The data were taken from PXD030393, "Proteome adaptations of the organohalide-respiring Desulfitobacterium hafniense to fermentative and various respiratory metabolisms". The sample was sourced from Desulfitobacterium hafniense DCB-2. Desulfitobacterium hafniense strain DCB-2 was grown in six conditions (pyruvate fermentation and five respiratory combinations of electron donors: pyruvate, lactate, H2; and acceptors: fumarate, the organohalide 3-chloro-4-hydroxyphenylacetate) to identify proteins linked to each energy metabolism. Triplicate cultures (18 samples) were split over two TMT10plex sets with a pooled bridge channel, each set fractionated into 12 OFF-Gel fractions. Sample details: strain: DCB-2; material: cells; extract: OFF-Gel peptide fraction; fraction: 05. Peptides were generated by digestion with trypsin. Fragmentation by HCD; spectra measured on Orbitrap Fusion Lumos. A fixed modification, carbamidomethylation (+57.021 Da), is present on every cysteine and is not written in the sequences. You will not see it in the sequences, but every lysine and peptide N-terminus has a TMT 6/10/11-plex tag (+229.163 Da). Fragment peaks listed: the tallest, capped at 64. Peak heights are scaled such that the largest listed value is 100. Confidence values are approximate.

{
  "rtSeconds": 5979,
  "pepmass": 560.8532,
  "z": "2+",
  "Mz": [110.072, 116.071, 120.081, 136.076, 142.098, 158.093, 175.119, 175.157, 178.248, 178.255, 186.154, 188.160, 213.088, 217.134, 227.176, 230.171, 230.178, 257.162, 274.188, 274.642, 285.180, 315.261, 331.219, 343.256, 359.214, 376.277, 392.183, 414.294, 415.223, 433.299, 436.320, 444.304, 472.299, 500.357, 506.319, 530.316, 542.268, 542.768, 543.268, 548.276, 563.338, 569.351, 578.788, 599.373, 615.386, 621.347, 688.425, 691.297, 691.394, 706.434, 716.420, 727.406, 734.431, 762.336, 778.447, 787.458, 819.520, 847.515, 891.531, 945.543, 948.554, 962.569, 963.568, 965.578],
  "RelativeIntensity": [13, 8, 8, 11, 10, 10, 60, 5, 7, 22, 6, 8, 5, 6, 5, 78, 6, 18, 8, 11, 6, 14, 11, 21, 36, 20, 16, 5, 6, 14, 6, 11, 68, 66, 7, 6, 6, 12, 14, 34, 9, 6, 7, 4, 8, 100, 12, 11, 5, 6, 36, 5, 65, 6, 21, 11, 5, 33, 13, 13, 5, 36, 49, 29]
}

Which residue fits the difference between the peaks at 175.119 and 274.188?
The residue mass of valine (V) is 99.068, which matches the gap of 99.069.

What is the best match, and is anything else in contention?
IYDLIVR
Posterior probability: 99%

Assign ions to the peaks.
m/z 136.076: immonium Y
m/z 158.093: y1-NH3
m/z 175.119: y1
m/z 227.176: int. LI
m/z 230.171: intact tag
m/z 257.162: y2-NH3
m/z 274.188: y2
m/z 315.261: a1
m/z 343.256: b1
m/z 392.183: int. YDL
m/z 500.357: y4
m/z 506.319: b2
m/z 615.386: y5
m/z 621.347: b3
m/z 706.434: a4
m/z 716.420: b4-H2O
m/z 734.431: b4
m/z 778.447: y6
m/z 819.520: a5
m/z 847.515: b5

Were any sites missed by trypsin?
Missed sites: 0.

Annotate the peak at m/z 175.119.
The peak at m/z 175.119 comes from y1, that is, the last residue (R), charge 1+.